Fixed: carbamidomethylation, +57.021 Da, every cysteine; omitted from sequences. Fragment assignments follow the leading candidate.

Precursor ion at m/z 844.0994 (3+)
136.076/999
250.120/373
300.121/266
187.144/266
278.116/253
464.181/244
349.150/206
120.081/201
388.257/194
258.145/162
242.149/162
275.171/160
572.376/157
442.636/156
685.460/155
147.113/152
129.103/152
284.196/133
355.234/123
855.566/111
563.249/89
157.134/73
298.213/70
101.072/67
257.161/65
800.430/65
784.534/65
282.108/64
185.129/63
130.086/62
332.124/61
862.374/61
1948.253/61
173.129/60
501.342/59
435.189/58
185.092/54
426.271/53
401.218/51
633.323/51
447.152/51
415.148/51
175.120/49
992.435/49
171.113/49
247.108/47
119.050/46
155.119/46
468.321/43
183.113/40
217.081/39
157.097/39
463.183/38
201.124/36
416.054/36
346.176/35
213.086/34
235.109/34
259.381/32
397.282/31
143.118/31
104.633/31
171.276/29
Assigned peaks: 147.113 y1 | 275.171 y2 | 388.257 y3 | 501.342 y4 | 572.376 y5 | 685.460 y6 | 784.534 y7 | 855.566 y8 | 278.116 b2 | 349.150 b3 | 464.181 b4 | 563.249 b5 | 129.103 y1-H2O | 130.086 y1-NH3 | 257.161 y2-H2O | 258.145 y2-NH3 | 332.124 b3-NH3 | 447.152 b4-NH3 | 250.120 a2 | 143.118 AV-CO internal | 157.097 PS-CO internal | 157.134 LA-CO internal | 171.113 AV internal | 173.129 TV-CO internal | 183.113 TV-H2O internal | 185.092 PS internal | 185.129 LA internal | 201.124 TV internal | 213.086 DP internal | 217.081 TD internal | 235.109 YA internal | 242.149 LQ internal | 282.108 DPS-H2O internal | 284.196 AVL internal | 298.213 LAI internal | 300.121 DPS internal | 355.234 ILQ internal | 397.282 VLAI internal | 415.148 DPSD internal | 426.271 AILQ internal | 463.183 PSDY internal | 101.072 Q immonium | 136.076 Y immonium
Shortlist:
* NYADVYTVTDPSDYAAVLAILQK, 0.99
Formula: C115H176N26O38
Calculated monoisotopic mass: 2529.2639 Da
Error: +4.9 ppm
Intensity explained: 79%
Cleavages seen: 12 of 22
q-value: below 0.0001
Protein: Bifunctional purine biosynthesis protein PurH (purH, A0A0B7GX43)
Precursor neutral mass: 2529.276 Da

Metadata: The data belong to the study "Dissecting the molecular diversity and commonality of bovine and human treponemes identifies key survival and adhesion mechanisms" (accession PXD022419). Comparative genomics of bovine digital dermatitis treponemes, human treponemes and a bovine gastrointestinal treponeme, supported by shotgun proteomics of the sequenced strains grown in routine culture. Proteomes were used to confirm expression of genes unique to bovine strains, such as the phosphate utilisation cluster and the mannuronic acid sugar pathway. Experimental condition: material: cell pellet. The peptides come from proteins digested with trypsin. The spectra were recorded on Q Exactive.